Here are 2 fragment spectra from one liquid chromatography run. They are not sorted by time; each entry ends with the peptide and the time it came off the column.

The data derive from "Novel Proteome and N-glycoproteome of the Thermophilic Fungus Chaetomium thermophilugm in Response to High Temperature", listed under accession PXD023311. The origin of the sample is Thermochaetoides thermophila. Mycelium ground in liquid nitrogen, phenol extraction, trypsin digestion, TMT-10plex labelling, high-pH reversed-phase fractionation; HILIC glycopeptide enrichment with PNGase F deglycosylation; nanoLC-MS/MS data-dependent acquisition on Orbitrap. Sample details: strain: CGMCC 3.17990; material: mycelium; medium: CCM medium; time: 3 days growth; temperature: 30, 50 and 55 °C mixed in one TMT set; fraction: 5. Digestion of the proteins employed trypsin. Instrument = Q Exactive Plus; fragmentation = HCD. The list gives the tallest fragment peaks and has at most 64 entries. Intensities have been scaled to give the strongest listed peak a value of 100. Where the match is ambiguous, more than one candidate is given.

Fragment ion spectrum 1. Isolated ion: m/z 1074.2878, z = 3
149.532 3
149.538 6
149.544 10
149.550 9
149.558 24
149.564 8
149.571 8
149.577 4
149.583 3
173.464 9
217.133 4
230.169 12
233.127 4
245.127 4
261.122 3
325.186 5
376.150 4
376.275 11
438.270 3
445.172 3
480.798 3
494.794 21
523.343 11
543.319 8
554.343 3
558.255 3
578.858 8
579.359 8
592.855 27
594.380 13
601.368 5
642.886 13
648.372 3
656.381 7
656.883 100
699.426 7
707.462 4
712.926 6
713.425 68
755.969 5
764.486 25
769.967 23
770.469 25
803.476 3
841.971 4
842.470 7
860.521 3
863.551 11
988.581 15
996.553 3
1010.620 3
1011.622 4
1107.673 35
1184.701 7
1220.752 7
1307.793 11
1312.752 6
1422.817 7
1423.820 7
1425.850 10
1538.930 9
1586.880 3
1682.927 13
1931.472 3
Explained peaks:
- 376.28: y1 +K[TMT6plex]
- 523.34: y2 +F
- 594.38: y3 +A
- 707.46: y4 +L
- 764.49: y5 +G
- 863.55: y6 +V
- 1010.62: y7 +F
- 1107.67: y8 +P
- 554.34: y8²⁺
- 1220.75: y9 +L
- 1307.79: y10 +S
- 1422.82: y11 +N[Deamidated]
- 1682.93: y13 +PY
- 841.97: y13²⁺
- 860.52: b4
- 988.58: b5 +Q
- 494.79: b5²⁺
- 543.32: b6²⁺ +P
- 1184.70: b7 +V
- 592.86: b7²⁺
- 1312.75: b8 +Q
- 656.88: b8²⁺
- 1425.85: b9 +L
- 713.43: b9²⁺
- 1538.93: b10 +L
- 769.97: b10²⁺
- 648.37: b8-NH3²⁺
- 217.13: PF-CO internal
- 233.13: PY-CO internal
- 245.13: PF internal
- 261.12: PY internal
- 325.19: QPV internal
- 376.15: PYN[Deamidated] internal
- 438.27: PVQL internal
- 230.17: whole tag
- 770.47: b10²⁺ iso1
- 842.47: y13²⁺ iso1
- 1423.82: y11 iso1
Peptide matches: {"[TMT6plex]-SK[TMT6plex]GEQPVQLLPYN[Deamidated]SLPFVGLAFK[TMT6plex]": 0.98}
RT: 34.1 min

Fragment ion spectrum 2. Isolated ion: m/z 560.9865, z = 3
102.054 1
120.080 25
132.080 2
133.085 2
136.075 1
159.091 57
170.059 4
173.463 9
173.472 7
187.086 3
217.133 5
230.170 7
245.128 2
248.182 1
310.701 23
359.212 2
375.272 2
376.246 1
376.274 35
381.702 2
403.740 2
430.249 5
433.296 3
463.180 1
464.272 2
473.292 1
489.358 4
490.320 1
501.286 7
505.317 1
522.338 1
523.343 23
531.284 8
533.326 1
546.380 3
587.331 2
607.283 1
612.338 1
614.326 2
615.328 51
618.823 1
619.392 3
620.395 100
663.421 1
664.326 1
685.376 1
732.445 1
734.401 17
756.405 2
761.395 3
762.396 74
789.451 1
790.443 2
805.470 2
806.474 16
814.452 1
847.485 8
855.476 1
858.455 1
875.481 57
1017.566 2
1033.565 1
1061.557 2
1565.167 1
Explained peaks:
- 376.27: y1 +K[TMT6plex]
- 523.34: y2 +F
- 620.40: y3 +P
- 310.70: y3²⁺
- 806.47: y4 +W
- 403.74: y4²⁺
- 359.21: b1 +[TMT6plex]-Q[Deamidated]
- 430.25: b2 +A
- 501.29: b3 +A
- 615.33: b4 +N
- 762.40: b5 +F
- 875.48: b6 +L
- 1061.56: b7 +W
- 789.45: y4-NH3
- 858.46: b6-NH3
- 473.29: a3
- 587.33: a4
- 734.40: a5
- 847.49: a6
- 1033.57: a7
- 217.13: PF-CO internal
- 245.13: PF internal
- 120.08: imm(F)
- 159.09: imm(W)
- 230.17: whole tag
Peptide matches: {"[TMT6plex]-Q[Deamidated]AANFLWPFK[TMT6plex]": 0.99}
RT: 34.3 min